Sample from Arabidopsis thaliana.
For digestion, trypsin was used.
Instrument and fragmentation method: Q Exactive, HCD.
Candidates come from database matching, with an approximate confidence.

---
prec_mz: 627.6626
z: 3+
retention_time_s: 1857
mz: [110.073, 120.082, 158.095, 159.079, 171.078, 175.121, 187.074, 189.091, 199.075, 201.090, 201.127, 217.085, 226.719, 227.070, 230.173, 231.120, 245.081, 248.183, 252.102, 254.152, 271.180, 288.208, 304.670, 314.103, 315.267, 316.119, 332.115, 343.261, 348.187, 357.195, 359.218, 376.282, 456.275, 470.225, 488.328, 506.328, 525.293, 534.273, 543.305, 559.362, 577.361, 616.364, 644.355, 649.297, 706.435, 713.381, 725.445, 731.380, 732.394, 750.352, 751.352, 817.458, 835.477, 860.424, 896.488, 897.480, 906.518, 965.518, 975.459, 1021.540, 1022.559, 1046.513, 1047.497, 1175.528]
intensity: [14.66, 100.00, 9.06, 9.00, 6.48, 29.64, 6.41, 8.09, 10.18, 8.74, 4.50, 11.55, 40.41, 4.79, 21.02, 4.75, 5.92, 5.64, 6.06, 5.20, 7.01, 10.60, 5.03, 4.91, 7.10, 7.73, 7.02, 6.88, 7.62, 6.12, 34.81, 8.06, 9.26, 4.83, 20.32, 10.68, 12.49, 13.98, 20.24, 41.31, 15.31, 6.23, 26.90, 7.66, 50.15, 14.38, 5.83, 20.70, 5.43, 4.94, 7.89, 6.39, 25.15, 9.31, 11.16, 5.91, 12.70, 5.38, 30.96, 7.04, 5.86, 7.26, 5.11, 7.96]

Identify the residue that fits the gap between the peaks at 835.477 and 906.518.
It works out to 71.041, which fits alanine (A) (residue mass 71.037).

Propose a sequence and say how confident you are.
* [TMT6plex]-EPSTSEDAEFASILR [99%]

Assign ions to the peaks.
ion	m/z
y1 +R	175.121
y2 +L	288.208
y4 +SI	488.328
y5 +A	559.362
y6 +F	706.435
y7 +E	835.477
y8 +A	906.518
y9 +D	1021.540
b1 +[TMT6plex]-E	359.218
b2 +P	456.275
b3 +S	543.305
b4 +T	644.355
b5 +S	731.380
b6 +E	860.424
b7 +D	975.459
b8 +A	1046.513
b9 +E	1175.528
y1-17	158.095
y2-17	271.180
y7-18	817.458
b3-18	525.293
b5-18	713.381
a4	616.364
internal AS	159.079
internal ST-18	171.078
internal DA	187.074
internal ST	189.091
internal SE-18	199.075
internal AE	201.090
internal SI	201.127
internal SE	217.085
internal ED-18	227.070
internal ED	245.081
internal SED-18	314.103
internal EDA	316.119
internal SED	332.115
Imm-F	120.082
whole tag	230.173
b5 isotope	732.394
y9 isotope	1022.559